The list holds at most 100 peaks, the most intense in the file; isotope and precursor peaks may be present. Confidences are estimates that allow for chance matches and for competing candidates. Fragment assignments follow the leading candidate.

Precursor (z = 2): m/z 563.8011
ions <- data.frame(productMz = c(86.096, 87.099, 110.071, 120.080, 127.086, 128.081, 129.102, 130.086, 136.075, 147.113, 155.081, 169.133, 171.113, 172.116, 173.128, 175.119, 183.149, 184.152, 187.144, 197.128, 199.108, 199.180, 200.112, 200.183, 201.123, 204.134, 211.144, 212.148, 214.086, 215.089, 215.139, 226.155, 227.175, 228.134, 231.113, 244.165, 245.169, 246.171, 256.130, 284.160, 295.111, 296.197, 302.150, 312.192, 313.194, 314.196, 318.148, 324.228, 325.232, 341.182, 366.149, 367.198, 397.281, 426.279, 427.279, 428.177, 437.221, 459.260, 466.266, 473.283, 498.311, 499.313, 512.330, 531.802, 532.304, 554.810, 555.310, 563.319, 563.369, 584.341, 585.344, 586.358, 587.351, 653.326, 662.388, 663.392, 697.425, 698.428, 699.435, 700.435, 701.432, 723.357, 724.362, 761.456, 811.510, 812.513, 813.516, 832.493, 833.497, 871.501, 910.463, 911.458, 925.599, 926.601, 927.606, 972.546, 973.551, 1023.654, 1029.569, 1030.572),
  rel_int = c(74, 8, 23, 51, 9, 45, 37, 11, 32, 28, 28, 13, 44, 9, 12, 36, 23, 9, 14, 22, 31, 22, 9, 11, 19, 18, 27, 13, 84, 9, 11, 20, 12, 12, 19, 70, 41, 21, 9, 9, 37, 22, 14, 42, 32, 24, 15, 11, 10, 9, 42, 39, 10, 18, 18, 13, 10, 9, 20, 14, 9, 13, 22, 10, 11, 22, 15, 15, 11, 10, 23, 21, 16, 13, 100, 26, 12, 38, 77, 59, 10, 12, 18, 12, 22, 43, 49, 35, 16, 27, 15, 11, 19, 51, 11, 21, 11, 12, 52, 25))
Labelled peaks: nothing assigned
Proposed peptides: none found
Precursor neutral mass: 1125.588 Da

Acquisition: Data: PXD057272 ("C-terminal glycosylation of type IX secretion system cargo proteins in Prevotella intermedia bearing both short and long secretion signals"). Taxon: Prevotella intermedia ATCC 25611 = DSM 20706. Recorded for this sample: strain: ATCC 25611; medium: brain-heart infusion and tryptic soy broth with hemin, vitamin K and cysteine; time: 24 h growth. The enzyme used for digestion was trypsin. Tandem mass spectra were obtained on Orbitrap Fusion Lumos.